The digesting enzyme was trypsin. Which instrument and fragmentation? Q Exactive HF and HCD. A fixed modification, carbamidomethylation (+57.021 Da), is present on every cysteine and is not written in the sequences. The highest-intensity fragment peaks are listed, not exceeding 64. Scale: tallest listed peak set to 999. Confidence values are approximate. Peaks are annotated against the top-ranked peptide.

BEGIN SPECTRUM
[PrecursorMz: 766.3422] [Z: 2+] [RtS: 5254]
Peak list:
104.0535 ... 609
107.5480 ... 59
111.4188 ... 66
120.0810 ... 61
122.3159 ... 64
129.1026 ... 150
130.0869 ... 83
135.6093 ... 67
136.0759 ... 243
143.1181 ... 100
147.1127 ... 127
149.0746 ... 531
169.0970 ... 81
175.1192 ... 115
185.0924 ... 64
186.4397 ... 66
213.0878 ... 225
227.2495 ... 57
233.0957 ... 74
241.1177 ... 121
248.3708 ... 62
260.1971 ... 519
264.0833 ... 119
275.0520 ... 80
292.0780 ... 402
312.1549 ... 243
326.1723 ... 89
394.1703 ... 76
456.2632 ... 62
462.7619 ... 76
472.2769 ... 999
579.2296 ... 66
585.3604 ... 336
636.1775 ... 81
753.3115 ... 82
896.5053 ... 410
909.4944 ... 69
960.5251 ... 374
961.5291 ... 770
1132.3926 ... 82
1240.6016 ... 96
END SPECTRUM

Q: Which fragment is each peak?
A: y1+ +K = 147.1127 | y2+ +L = 260.1971 | y4+ +PD = 472.2769 | y5+ +L = 585.3604 | y8+ +PDV = 896.5053 | y11+ +NDD = 1240.6016 | b2+ +MC = 292.0780 | b5+ +NDD = 636.1775 | y1-H2O+ = 129.1026 | y1-NH3+ = 130.0869 | a2+ = 264.0833 | internal DP-CO = 185.0924 | internal DP = 213.0878 | internal PDV = 312.1549 | internal LPD = 326.1723 | Imm-M = 104.0535

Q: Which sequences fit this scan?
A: {"MCNDDPDVLPDLK": "99%"}